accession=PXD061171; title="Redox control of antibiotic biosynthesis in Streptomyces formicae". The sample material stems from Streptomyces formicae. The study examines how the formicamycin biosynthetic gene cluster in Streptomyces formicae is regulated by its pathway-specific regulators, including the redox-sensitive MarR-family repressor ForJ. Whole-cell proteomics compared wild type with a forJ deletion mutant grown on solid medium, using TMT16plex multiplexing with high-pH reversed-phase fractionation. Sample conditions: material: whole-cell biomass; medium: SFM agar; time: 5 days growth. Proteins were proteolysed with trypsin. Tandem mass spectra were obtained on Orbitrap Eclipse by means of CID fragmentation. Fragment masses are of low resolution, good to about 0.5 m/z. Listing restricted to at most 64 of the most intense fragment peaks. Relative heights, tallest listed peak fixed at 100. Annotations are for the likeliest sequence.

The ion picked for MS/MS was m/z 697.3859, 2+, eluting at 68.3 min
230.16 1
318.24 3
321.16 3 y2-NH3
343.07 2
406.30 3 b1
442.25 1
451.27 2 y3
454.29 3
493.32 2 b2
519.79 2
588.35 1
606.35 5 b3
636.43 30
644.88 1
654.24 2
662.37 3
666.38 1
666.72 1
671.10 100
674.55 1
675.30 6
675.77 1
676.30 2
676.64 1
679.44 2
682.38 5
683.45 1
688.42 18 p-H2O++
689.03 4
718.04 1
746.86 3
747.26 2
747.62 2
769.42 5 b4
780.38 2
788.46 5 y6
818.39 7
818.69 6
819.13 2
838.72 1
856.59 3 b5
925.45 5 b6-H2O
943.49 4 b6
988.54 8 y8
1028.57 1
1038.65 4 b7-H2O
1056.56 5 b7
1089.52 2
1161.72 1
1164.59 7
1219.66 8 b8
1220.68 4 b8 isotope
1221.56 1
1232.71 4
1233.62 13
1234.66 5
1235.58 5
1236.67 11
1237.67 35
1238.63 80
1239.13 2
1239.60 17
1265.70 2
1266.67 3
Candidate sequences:
#1 [TMTpro]-TSLYSSLYR, probability 90%
Modifications: a TMTpro tag on the N-terminus; Error: -0.1 ppm; Explained intensity: 18%; Backbone bonds with an ion: 8 of 8; Taxon: Streptomyces formicae; Measured neutral mass: 1392.757 Da; Order not shown by the fragments: none